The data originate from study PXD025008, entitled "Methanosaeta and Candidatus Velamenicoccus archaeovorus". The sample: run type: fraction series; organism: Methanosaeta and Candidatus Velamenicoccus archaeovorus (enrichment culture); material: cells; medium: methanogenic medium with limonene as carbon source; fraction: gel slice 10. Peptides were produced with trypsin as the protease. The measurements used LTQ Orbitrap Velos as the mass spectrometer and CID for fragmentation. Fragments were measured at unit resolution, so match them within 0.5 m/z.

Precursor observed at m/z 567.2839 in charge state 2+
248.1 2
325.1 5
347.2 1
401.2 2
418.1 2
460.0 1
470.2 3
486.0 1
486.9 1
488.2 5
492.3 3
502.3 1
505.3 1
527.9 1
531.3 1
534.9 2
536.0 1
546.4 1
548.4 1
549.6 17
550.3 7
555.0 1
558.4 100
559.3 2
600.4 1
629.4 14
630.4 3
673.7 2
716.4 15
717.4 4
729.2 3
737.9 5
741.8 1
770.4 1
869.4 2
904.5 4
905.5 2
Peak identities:
629.4	y6
904.5	y9 +GMS
401.2	b4-NH3
488.2	b5-NH3
716.4	y7 or b7
558.4	precursor-H2O²⁺
630.4	y6 M+1
905.5	y9 M+1
Top candidate: QTGMSPNAVTK
Conf.: 99%
Mods: none
Theoretical neutral mass: 1132.5547 Da
Error: -1.2 ppm
Intensity explained: 66%